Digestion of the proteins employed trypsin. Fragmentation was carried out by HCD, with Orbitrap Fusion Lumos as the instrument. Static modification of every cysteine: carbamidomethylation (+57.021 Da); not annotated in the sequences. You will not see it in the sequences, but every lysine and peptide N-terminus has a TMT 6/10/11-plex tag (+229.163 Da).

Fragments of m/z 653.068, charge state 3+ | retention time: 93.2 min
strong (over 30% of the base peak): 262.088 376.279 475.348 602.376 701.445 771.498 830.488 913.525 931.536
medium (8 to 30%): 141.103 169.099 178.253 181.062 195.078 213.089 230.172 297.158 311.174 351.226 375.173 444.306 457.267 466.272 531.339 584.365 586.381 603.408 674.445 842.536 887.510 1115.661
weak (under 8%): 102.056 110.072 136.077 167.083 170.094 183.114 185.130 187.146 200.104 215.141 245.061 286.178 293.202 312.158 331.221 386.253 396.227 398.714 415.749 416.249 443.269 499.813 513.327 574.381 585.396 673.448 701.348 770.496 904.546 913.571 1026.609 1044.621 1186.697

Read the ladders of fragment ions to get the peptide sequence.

From precursor m/z 653.068 and charge 3+, the neutral mass comes to 1956.182 Da.

y series, reading in from the C-terminus, initial value water plus a proton (19.018):
y1 376.279: +357.261 = K(+229.16)
y2 475.348: +99.069 = V
y3 603.408: +128.060 = Q
y4 674.445: +71.037 = A
y5 771.498: +97.053 = P
y6 842.536: +71.038 = A
y7 913.571: +71.035 = A
Between the last y ion and the whole peptide (MH+): 1043.62 = an unresolved gap

b ladder (N-terminus first), start = proton (1.007):
b1 331.221: +330.214 = T with the terminal +229.16
b2 444.306: +113.085 = L/I
b3 531.339: +87.033 = S
b4 602.376: +71.037 = A
b5 701.445: +99.069 = V
b6 830.488: +129.043 = E
b7 931.536: +101.048 = T
b8 1044.621: +113.085 = L/I
b9 1115.661: +71.040 = A
b10 1186.697: +71.036 = A

The peptide TISAVETIAAPAQVK is the match, with a theoretical mass of 1956.166 Da. Telling L from I takes more than these masses.

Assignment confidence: 99%
Fragment ions: {"102.056": "imm. E", "141.103": "internal AP-CO", "169.099": "internal AP", "185.130": "internal IA", "187.146": "internal TI-CO", "200.104": "internal AQ", "215.141": "internal TI", "230.172": "tag ion", "286.178": "internal TIA", "297.158": "internal PAQ", "311.174": "internal AAPA", "331.221": "b1", "376.279": "y1", "386.253": "y5++", "396.227": "internal PAQV", "444.306": "b2", "475.348": "y2", "513.327": "b3-H2O", "531.339": "b3", "574.381": "a4", "584.365": "b4-H2O", "585.396": "y3-H2O", "586.381": "y3-NH3", "602.376": "b4", "603.408": "y3", "673.448": "a5", "674.445": "y4", "701.445": "b5", "771.498": "y5", "830.488": "b6", "842.536": "y6", "913.525": "b7-H2O", "913.571": "y7", "931.536": "b7", "1026.609": "b8-H2O", "1044.621": "b8", "1115.661": "b9", "1186.697": "b10"}